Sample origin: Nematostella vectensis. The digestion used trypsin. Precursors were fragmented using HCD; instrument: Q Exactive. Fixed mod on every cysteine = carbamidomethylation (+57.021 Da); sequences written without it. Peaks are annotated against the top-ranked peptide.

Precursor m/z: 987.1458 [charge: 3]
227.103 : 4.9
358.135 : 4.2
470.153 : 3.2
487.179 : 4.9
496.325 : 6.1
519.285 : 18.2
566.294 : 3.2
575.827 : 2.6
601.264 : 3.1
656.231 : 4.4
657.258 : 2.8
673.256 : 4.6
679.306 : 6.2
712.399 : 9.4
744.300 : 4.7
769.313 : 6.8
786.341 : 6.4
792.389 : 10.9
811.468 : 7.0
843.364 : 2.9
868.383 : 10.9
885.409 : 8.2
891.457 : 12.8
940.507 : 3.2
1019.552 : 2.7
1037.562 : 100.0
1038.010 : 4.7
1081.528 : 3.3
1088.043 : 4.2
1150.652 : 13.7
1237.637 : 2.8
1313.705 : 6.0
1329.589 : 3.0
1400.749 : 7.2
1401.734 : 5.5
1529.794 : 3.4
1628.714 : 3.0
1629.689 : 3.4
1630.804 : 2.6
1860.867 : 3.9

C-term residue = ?
That is lysine (K).

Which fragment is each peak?
int PE 227.103 | b4 358.135 | b5-NH3 470.153 | b5 487.179 | y4 496.325 | y9 2+ 519.285 | y10 2+ 575.827 | b6-NH3 656.231 | b6 673.256 | int PEVSEH 679.306 | y6 712.399 | b7-NH3 769.313 | b7 786.341 | y7 811.468 | b8-NH3 868.383 | b8 885.409 | y8 940.507 | y9-H2O 1019.552 | y9 1037.562 | y18 2+ 1038.010 | b10-H2O 1081.528 | y10 1150.652 | y11 1313.705 | b12 1329.589 | y12 1400.749 | y13 1529.794 | b15-H2O 1628.714 | b15-NH3 1629.689 | y16 1860.867

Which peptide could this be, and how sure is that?
NAGDEWLVTIDDTESYIPEVSEHLVK
Match confidence: high

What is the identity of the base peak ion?
The peak at m/z 1037.562 is y9: the last 9 residues (PEVSEHLVK), charge 1+.